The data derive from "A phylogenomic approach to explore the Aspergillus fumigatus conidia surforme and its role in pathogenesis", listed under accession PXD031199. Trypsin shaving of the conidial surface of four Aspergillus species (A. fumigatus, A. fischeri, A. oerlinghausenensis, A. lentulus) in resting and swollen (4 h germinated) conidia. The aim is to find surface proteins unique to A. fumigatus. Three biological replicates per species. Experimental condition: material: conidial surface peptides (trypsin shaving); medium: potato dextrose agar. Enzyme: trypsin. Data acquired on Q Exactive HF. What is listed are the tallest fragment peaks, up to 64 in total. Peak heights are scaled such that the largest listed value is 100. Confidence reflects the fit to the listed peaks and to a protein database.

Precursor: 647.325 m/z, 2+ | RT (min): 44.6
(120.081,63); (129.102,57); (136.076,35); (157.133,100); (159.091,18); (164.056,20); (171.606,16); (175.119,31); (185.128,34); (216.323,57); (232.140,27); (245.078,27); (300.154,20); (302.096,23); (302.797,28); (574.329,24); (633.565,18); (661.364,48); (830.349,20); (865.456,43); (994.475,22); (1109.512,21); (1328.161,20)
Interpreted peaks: 175.119 = y(1)+ | 232.140 = y(2)+ | 574.329 = y(5)+ | 661.364 = y(6)+ | 865.456 = y(8)+ | 1109.512 = y(10)+ | 185.128 = b(2)+ | 300.154 = b(3)+ | 157.133 = a(2)+ | 245.078 = internal DE | 302.096 = internal DEG | 120.081 = imm. F
Candidate sequences: {"ALDEGFSTLQGR": "99%"}
Calculated mass: 1292.6361 Da